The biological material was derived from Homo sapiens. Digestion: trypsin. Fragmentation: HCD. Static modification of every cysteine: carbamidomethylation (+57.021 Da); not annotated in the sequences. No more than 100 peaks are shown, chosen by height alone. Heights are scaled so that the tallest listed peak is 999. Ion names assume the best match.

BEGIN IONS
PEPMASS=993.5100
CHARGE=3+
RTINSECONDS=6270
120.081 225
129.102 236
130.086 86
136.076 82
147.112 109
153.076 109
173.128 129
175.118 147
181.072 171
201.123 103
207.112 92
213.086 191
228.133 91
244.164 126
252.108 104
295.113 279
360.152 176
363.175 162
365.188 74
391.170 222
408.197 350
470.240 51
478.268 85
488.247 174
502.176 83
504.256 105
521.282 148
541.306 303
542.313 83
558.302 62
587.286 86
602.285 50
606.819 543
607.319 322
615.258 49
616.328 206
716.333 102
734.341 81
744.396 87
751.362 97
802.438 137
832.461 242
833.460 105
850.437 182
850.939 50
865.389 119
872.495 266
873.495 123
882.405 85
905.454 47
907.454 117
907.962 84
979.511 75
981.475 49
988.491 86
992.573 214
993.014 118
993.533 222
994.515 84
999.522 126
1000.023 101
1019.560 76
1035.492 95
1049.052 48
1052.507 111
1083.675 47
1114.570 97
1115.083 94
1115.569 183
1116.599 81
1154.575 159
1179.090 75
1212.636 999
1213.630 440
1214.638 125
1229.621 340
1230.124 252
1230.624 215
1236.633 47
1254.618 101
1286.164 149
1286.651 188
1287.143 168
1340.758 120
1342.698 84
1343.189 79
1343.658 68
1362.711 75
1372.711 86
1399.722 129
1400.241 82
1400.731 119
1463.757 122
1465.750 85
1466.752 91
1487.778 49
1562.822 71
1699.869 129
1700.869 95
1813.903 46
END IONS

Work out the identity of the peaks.
ion	m/z
immonium F	120.081
immonium Y	136.076
a1	153.076
y1	175.118
b1	181.072
int PD	213.086
int NL	228.133
b2	295.113
int PDF	360.152
b3-17	391.170
b3	408.197
int PDFK	488.247
b4-17	504.256
b4	521.282
y5	541.306
y5+i	542.313
y10(2+)	558.302
y11(2+)	606.819
y11(2+)+i	607.319
b6-17	734.341
y13(2+)	744.396
b6	751.362
y7	832.461
y7+i	833.460
y15(2+)	850.437
y15(2+)+i	850.939
b7-17	865.389
b7	882.405
y16(2+)	907.454
y16(2+)+i	907.962
b8	981.475
y18(2+)	999.522
y18(2+)+i	1000.023
b9-17	1035.492
y19(2+)	1049.052
b9	1052.507
y20(2+)	1114.570
y10	1115.569
y21(2+)	1179.090
y11	1212.636
y11+i	1213.630
y11+2i	1214.638
y22(2+)	1229.621
y22(2+)+i	1230.124
y22(2+)+2i	1230.624
y23(2+)	1286.164
y24(2+)	1342.698
y24(2+)+i	1343.189
b24-17(2+)	1343.658
y25(2+)	1399.722
y13	1487.778
y15	1699.869
y15+i	1700.869
y16	1813.903

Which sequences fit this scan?
[Carbamyl]-HNLITEMVALNPDFKPPADYKPPATR
Chance of being right: 99%

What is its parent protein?
Splicing factor 1 (SF1, Q15637), residues 110 to 135.

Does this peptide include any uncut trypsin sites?
None were missed.